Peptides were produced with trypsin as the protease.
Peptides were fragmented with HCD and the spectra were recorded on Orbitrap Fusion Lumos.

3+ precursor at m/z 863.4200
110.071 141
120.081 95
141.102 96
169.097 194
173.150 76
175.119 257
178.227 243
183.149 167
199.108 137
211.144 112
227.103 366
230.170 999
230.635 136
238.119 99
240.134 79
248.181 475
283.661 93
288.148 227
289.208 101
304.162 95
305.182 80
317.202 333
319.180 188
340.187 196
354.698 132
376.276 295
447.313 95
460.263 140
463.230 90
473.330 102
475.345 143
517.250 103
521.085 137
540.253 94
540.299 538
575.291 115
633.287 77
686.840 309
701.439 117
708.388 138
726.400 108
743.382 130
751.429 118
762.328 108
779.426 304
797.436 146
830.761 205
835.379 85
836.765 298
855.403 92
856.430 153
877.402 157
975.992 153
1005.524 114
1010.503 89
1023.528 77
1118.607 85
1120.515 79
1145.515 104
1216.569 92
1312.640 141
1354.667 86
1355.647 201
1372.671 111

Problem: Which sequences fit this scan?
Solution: [+229.1629]-SPGS[+79.9663]PAAPELPIETELDDRER
Estimated probability: 0.98

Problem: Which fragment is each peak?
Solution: 175.119 (y1) | 304.162 (y2) | 460.263 (y3) | 230.635 (y3 2+) | 575.291 (y4) | 288.148 (y4 2+) | 517.250 (y8 2+) | 1372.671 (y11) | 686.840 (y11 2+) | 743.382 (y12 2+) | 856.430 (y14 2+) | 975.992 (y17 2+) | 317.202 (b1) | 877.402 (b7) | 1145.515 (y9-NH3) | 1354.667 (y11-H2O) | 1355.647 (y11-NH3) | 1010.503 (y18-H3PO4 2+) | 540.299 (b4-H3PO4) | 708.388 (b6-H3PO4) | 779.426 (b7-H3PO4) | 1005.524 (b9-H3PO4) | 1118.607 (b10-H3PO4) | 289.208 (a1) | 830.761 (precursor-H3PO4 3+) | 141.102 (internal PA-CO) | 169.097 (internal PA) | 183.149 (internal LP-CO) | 199.108 (internal PE-CO) | 211.144 (internal LP) | 227.103 (internal PE) | 240.134 (internal PAA) | 340.187 (internal PEL) | 230.170 (cleaved tag)

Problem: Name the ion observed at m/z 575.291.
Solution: m/z 575.291 represents y4, namely the last 4 residues (DRER), charge 1+.